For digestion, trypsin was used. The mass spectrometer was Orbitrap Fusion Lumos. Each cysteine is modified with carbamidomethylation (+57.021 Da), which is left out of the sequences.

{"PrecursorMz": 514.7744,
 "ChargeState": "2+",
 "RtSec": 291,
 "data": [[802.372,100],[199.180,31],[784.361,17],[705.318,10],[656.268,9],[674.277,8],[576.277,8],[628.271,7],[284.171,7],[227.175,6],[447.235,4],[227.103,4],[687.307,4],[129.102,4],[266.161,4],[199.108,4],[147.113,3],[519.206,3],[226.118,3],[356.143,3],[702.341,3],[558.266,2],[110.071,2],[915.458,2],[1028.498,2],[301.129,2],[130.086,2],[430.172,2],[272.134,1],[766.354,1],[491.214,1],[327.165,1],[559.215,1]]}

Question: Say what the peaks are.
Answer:
147.113,y1
284.171,y2
447.235,y3
576.277,y4
705.318,y5
802.372,y6
915.458,y7
227.175,b2
129.102,y1-H2O
130.086,y1-NH3
266.161,y2-H2O
558.266,y4-H2O
687.307,y5-H2O
784.361,y6-H2O
199.180,a2
199.108,int(PE-CO)
227.103,int(PE)
301.129,int(YH)
356.143,int(PEE)
430.172,int(EYH)
519.206,int(PEEY)
559.215,int(EEYH)
656.268,int(PEEYH)
110.071,immonium H

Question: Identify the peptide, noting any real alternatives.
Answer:
1) LLPEEYHK [firm]

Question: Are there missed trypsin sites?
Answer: No site was missed.